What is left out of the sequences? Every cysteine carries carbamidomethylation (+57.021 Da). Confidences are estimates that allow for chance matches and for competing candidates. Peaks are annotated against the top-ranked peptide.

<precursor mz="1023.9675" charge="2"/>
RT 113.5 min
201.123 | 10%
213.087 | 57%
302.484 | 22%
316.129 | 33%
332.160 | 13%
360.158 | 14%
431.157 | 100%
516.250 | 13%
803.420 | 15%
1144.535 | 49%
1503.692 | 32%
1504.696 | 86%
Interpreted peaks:
803.420 y7
1144.535 y10 +PDE
1503.692 y13 +PDF
316.129 b3 +[Gln->pyro-Glu]-QGF
431.157 b4 +D
201.123 SL internal
213.087 PD internal
360.158 PDF internal
Putative peptide: [Gln->pyro-Glu]-QGFDIPDFPDEPTSLEEK
Match probability: 0.90
Mods: cyclisation to pyroglutamate on the N-terminus
Formula: C92H131N19O34
Monoisotopic mass: 2045.9106 Da
Precursor mass error: +4.8 ppm
Matched intensity: 70%
Precursor neutral mass: 2045.920 Da

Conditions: Sample organism: Microbacterium sp. Digestion was done with trypsin. Instrument of acquisition: Q Exactive HF.